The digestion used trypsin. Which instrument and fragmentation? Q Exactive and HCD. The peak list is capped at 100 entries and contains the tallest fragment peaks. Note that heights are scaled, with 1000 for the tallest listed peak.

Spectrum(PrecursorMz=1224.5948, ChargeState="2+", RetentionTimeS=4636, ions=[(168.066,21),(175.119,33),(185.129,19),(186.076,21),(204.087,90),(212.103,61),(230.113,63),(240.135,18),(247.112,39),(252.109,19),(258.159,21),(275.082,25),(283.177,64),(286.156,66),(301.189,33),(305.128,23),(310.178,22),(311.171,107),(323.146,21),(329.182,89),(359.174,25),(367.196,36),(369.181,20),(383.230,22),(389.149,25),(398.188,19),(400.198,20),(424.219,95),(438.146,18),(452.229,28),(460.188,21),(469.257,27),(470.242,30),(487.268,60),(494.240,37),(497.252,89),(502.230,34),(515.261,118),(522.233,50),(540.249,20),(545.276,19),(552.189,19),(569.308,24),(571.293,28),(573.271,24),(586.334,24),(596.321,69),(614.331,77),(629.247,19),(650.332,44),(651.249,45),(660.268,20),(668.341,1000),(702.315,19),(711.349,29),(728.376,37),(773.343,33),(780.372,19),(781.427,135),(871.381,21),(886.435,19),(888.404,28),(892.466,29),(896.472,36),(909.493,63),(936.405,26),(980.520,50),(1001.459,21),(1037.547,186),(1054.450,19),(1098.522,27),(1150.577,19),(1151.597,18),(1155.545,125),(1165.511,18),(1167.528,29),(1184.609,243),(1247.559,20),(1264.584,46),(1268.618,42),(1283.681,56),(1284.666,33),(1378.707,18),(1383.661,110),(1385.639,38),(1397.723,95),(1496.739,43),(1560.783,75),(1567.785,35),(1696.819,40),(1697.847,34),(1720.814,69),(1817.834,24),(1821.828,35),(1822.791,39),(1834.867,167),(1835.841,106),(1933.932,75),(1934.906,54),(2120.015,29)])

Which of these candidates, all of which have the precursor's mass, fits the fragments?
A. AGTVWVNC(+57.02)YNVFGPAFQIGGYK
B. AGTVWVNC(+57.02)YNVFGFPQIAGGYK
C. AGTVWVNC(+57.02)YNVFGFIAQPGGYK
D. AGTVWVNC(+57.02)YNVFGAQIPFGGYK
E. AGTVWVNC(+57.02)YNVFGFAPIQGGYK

Select D (AGTVWVNC(+57.02)YNVFGAQIPFGGYK). A count of matched b and y ions gives 21 for A, 21 for B, 21 for C, 25 for D and 21 for E.

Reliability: 0.99
Matched peaks: {"b(3)-H2O": 212.103, "b(3)": 230.113, "internal VW-CO": 258.159, "internal NC(+57.02)": 275.082, "internal VW": 286.156, "a(4)": 301.189, "y(2)": 310.178, "b(4)-H2O": 311.171, "b(4)": 329.182, "internal PFGG": 359.174, "y(3)": 367.196, "internal WVN": 400.198, "y(4)": 424.219, "internal NC(+57.02)Y": 438.146, "a(5)": 487.268, "b(5)-H2O": 497.252, "b(5)": 515.261, "internal PFGGY": 522.233, "internal NC(+57.02)YN": 552.189, "y(5)": 571.293, "a(6)": 586.334, "b(6)-H2O": 596.321, "b(6)": 614.331, "y(6)": 668.341, "b(7)-NH3": 711.349, "b(7)": 728.376, "y(7)": 781.427, "b(8)-NH3": 871.381, "b(8)": 888.404, "y(8)-NH3": 892.466, "y(8)": 909.493, "y(9)": 980.520, "y(10)": 1037.547, "b(10)": 1165.511, "y(11)": 1184.609, "b(11)-NH3": 1247.559, "b(11)": 1264.584, "y(12)": 1283.681, "y(13)": 1397.723, "y(14)": 1560.783, "y(15)": 1720.814, "y(16)-NH3": 1817.834, "y(16)": 1834.867, "y(17)": 1933.932, "y(18)": 2120.015}